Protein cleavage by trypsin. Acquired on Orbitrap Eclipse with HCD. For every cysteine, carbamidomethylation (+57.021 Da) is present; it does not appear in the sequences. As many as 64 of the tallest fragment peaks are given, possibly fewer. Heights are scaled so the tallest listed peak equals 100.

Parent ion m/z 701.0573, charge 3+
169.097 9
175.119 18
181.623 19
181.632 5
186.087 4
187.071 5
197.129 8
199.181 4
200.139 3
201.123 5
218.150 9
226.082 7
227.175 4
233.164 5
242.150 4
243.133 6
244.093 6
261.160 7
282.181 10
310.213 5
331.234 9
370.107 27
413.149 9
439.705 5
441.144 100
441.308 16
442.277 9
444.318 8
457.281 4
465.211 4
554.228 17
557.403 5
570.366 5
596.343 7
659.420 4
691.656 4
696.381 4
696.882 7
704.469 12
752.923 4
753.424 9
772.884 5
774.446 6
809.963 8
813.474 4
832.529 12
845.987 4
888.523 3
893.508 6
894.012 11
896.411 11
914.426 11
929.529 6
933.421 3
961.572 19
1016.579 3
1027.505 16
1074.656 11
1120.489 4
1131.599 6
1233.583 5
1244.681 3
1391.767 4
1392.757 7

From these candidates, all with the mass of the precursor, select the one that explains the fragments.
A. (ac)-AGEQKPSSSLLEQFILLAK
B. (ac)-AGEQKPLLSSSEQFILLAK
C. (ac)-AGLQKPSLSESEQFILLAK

Best fit: A

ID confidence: 0.99
Assigned peaks: y2-18 at 200.139 | y2-17 at 201.123 | y2 at 218.150 | y3 at 331.234 | y4 at 444.318 | y5 at 557.403 | y6 at 704.469 | b14^2+ at 772.884 | y7 at 832.529 | b9-18 at 896.411 | b9 at 914.426 | y8 at 961.572 | b10 at 1027.505 | y9 at 1074.656